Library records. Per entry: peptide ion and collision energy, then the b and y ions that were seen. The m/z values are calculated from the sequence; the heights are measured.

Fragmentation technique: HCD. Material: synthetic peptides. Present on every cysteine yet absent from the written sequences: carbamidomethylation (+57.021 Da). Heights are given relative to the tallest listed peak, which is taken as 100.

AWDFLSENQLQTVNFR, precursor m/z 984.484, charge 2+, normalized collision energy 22
436.230;100% [y3],
636.346;62% [y5],
1335.665;46% [y11],
764.405;42% [y6],
633.303;33% [b5],
373.151;30% [b3],
877.489;25% [y7],
520.219;24% [b4],
1119.591;24% [y9],
535.299;23% [y4],
322.187;21% [y2],
175.119;15% [y1],
1248.633;14% [y10],
1005.548;12% [y8],
258.124;11% [b2],
1204.563;11% [b10],
1332.622;10% [b11],
1448.749;10% [y12],
720.335;9% [b6],
798.412;9% [y13²⁺],
1091.479;9% [b9],
849.378;7% [b7],
1532.738;6% [b13],
963.421;5% [b8],
855.926;4% [y14²⁺],
1433.670;4% [b12],
724.878;3% [y12²⁺],
1710.845;3% [y14],
668.336;2% [y11²⁺],
1595.818;2% [y13],
1646.781;2% [b14],
1793.849;1% [b15]

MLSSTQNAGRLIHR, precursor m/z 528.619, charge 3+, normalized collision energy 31
670.363;100% [y12²⁺],
726.905;20% [y13²⁺],
626.847;12% [y11²⁺],
245.132;7% [b2],
175.119;5% [y1],
583.331;5% [y10²⁺],
532.807;3% [y9²⁺],
332.164;1% [b3],
468.778;1% [y8²⁺]

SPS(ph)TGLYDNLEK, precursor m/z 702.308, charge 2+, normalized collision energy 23
658.792;100% [y11²⁺],
781.373;95% [y6],
951.478;83% [y8],
618.309;58% [y5],
185.092;55% [b2],
1052.526;49% [y9],
147.113;42% [y1],
894.457;40% [y7],
623.244;37% [b6],
1219.524;32% [y10],
503.282;31% [y4],
901.334;25% [b8],
1257.504;24% [b11],
276.155;21% [y2],
389.239;16% [y3],
352.090;14% [b3],
786.307;14% [b7],
453.138;11% [b4],
510.160;11% [b5]

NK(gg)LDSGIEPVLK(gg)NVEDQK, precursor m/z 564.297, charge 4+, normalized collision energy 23
642.351;100% [y10²⁺],
729.353;25% [b6],
842.437;19% [b7],
706.873;18% [y11²⁺],
428.570;17% [y10³⁺],
486.243;11% [b8²⁺],
519.241;10% [y4],
732.352;8% [y6],
971.479;8% [b8],
544.291;7% [y8²⁺],
357.188;6% [b2],
421.722;5% [b7²⁺],
275.171;4% [y2],
633.334;4% [y16³⁺],
835.441;4% [y14²⁺],
147.113;3% [y1],
470.272;3% [b3],
487.749;3% [y7²⁺],
585.299;3% [b4],
593.825;3% [y9²⁺],
365.180;2% [b6²⁺],
390.198;2% [y3],
618.309;2% [y5],
640.846;2% [b11²⁺],
672.331;2% [b5],
763.415;2% [y12²⁺],
791.925;2% [y13²⁺],
974.490;2% [y7],
509.279;1% [y12³⁺],
1087.574;1% [y8]

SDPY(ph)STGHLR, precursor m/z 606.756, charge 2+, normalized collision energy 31
505.726;100% [y8²⁺],
1010.445;8% [y8],
670.363;5% [y6],
913.393;4% [y7],
482.283;3% [y4],
563.240;3% [y9²⁺],
583.331;3% [y5],
175.119;2% [y1],
203.066;2% [b2],
288.203;1% [y2]